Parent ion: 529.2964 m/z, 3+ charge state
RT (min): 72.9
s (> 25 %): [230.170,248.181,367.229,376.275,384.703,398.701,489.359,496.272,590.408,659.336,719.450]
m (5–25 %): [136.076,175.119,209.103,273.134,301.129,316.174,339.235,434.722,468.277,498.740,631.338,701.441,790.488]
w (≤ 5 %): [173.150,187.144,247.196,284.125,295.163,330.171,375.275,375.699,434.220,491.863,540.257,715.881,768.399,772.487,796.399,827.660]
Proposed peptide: [TMT6plex]-HEYHAETIK[TMT6plex]
Probability correct: 0.99
Calculated mass: 1584.8666 Da
Matched intensity: 80%
From protein: Pyruvate kinase PKM (PKM, P14618)
Location: 81-89
Order not fixed by the main ion series: none
Interpreted peaks:
ion	m/z
b2+	496.272
b3+	659.336
whole tag	230.170
y1+	376.275
y3+	590.408
b1+	367.229
b4++	398.701
y4+	719.450
y2+	489.359
y5+	790.488
a3+	631.338
a2+	468.277
a1+	339.235
int YH-CO	273.134
immonium Y	136.076
int HA	209.103
b6++	498.740
int YH	301.129
y4-H2O+	701.441
b7-H2O++	540.257
b4+	796.399
b5++	434.220
a4+	768.399
b3++	330.171

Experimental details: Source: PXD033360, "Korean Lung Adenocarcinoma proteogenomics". The specimen is from Homo sapiens. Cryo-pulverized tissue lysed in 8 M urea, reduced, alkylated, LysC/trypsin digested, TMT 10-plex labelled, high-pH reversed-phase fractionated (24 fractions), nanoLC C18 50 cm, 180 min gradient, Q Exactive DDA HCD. Sample conditions: material: lung tissue; clinical group: never-smoker lung adenocarcinoma without EGFR or ALK alteration; extract: tryptic peptides, high-pH reversed-phase fraction, global proteome; fraction: 3. The proteins had been digested by trypsin. Spectra were acquired by HCD fragmentation; the instrument was Q Exactive.